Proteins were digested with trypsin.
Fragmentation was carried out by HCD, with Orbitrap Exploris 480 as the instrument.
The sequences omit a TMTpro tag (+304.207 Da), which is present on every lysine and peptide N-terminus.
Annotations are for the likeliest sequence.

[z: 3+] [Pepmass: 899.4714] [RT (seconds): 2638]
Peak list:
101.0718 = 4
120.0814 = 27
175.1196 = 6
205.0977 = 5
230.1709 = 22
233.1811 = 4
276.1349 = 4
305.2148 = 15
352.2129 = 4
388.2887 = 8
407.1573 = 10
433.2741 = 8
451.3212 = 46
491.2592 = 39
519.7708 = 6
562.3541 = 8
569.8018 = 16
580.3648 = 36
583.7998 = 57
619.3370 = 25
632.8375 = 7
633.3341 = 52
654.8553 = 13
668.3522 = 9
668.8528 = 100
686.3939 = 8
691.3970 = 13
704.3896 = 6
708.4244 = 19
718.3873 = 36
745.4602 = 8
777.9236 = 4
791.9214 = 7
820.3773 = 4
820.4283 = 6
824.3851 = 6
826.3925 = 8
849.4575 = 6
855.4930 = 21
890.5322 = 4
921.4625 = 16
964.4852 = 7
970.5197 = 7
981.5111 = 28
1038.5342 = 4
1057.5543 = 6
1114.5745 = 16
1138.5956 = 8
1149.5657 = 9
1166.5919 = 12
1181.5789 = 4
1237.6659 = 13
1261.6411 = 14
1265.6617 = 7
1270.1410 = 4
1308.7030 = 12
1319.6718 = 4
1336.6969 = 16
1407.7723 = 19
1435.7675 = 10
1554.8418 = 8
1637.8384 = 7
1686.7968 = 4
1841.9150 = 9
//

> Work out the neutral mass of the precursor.
2695.392 Da, calculated as (m/z − 1.00728) × 3.

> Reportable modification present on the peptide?
Negative.

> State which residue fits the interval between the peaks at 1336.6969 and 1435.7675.
They sit 99.0706 apart, and that matches valine (V) (residue mass 99.0684).

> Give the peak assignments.
b9++ 668.8528
b7++ 583.7998
b8++ 633.3341
y1 451.3212
b5++ 491.2592
y2 580.3648
b10++ 718.3873
b5 981.5111
immonium F 120.0814
y4 855.4930
y3 708.4244
a10 1407.7723
y7 1114.5745
b14++ 921.4625
b9 1336.6969
tag ion 305.2148
y8 1261.6411
y3-NH3 691.3970
a8 1237.6659
b7 1166.5919
a9 1308.7030
b10 1435.7675
int FGSD 407.1573
b14 1841.9150
b7-NH3 1149.5657
b1 433.2741
y2-H2O 562.3541
a7 1138.5956
b3-NH3 686.3939
b11++ 791.9214
b5-NH3 964.4852
b8 1265.6617
y5 970.5197
y6 1057.5543
b4-NH3 849.4575
b6++ 519.7708
b12++ 820.4283
int FG 205.0977
b3++ 352.2129
int FQ 276.1349
b9-NH3 1319.6718
b6 1038.5342
immonium Q 101.0718

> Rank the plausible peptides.
1. QNRYDGQVAVFGSDFQEK	confident, 99%

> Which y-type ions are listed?
y1, y2, y3, y4, y5, y6, y7 and y8.

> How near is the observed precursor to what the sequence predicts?
+2.7 ppm, based on a calculated m/z of 899.4690.

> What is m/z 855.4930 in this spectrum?
m/z 855.4930: y4, the last 4 residues (FQEK), charge 1+.